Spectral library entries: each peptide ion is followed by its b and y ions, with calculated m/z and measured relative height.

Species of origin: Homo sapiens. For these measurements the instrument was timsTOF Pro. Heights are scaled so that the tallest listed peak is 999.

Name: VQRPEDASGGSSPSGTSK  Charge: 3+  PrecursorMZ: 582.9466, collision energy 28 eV
335.193 315 y3+
363.182 553 b6++
384.235 792 b3+
392.214 353 y4+
398.701 522 b7++
442.217 496 b8++
470.728 500 b9++
476.223 315 y11++
479.246 588 y5+
499.239 35 b10++
576.299 999 y6+
610.331 258 b5+
663.331 450 y7+
682.302 538 y15++
725.358 296 b6+
750.363 369 y8+
757.348 411 b16++
760.353 607 y16++
796.395 380 b7+
807.384 327 y9+
824.382 407 y17++
864.406 211 y10+
883.427 438 b8+
951.438 223 y11+
997.470 669 b10+
1084.502 38 b11+

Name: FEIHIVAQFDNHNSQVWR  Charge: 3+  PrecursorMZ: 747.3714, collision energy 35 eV
338.182 999 y5++
390.202 369 b3+
460.267 680 y3+
527.261 781 b4+
578.268 856 y9++
640.345 823 b5+
675.357 353 y5+
726.357 949 b12++
739.414 495 b6+
751.350 923 y12++
783.378 109 b13++
789.400 588 y6+
800.884 856 y13++
810.451 672 b7+
857.426 907 y14++
925.956 789 y15++
926.459 361 y7+
938.509 168 b8+
1040.502 285 y8+
1155.529 546 y9+
1302.597 361 y10+

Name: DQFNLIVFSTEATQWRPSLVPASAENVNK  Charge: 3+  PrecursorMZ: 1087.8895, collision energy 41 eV
244.093 809 b2+
391.161 178 b3+
505.204 447 b4+
603.310 478 y5+
618.288 999 b5+
663.357 521 y13++
731.372 447 b6+
830.441 386 b7+
898.476 558 y16++
929.469 355 y9+
977.509 270 b8+
984.518 355 y18++
1099.564 619 y20++
1143.080 398 y21++
1216.614 552 y22++
1266.148 803 y23++
1322.690 631 y24++
1325.706 288 y13+
1509.788 325 y27++

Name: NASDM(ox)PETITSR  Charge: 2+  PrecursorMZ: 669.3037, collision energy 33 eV
363.199 271 y3+
388.146 883 b4+
476.283 572 y4+
535.182 381 b5+
577.330 323 y5+
706.373 312 y6+
761.277 421 b7+
803.426 999 y7+
1065.488 393 y9+
1152.520 260 y10+

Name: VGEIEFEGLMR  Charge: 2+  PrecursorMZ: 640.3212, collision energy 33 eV
286.140 337 b3+
306.159 104 y2+
399.224 166 b4+
419.243 110 y3+
476.265 400 y4+
528.266 87 b5+
605.308 723 y5+
752.376 546 y6+
881.419 999 y7+
974.483 56 b9+
994.503 413 y8+
1105.523 130 b10+
1123.545 73 y9+
1180.567 215 y10+

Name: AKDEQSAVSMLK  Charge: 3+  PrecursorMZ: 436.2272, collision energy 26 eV
260.197 806 y2+
478.269 628 y4+
572.267 871 b5+
577.338 571 y5+
659.299 814 b6+
730.337 999 b7+
735.407 564 y7+

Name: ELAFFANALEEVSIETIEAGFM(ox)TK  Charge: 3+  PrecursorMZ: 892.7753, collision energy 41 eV
461.239 523 b4+
542.264 494 y4+
599.286 668 y5+
670.323 668 y6+
679.345 656 b6+
721.366 784 y13++
793.388 436 b7+
799.365 523 y7+
864.425 226 b8+
912.450 656 y8+
977.509 453 b9+
1013.497 279 y9+
1106.552 360 b10+
1108.543 999 y20++
1142.540 116 y10+
1255.624 151 y11+

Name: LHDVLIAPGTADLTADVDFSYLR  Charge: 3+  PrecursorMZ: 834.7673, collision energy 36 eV
366.177 486 b3+
451.266 643 y3+
465.246 507 b4+
509.290 654 b10++
538.298 999 y4+
544.809 601 b11++
578.330 858 b5+
602.322 664 b12++
658.864 282 b13++
685.367 382 y5+
691.414 800 b6+
709.388 847 b14++
762.451 717 b7+
800.394 460 y6+
802.420 753 b16++
859.504 94 b8+
870.926 439 y16++
899.462 335 y7+
906.444 340 y17++
909.468 455 b18++
1014.489 319 y8+
1019.528 194 y19++
1085.526 471 y9+
1088.610 314 b11+
1186.574 361 y10+
1203.637 314 b12+
1299.658 272 y11+

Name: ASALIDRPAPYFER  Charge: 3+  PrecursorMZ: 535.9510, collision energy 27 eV
356.177 548 y5++
518.272 572 y8++
575.786 753 y9++
632.328 999 y10++
688.870 339 y11++
711.346 274 y5+
724.388 599 y12++
767.904 585 y13++
824.462 372 b8+
879.436 349 y7+
895.500 223 b9+
1035.537 288 y8+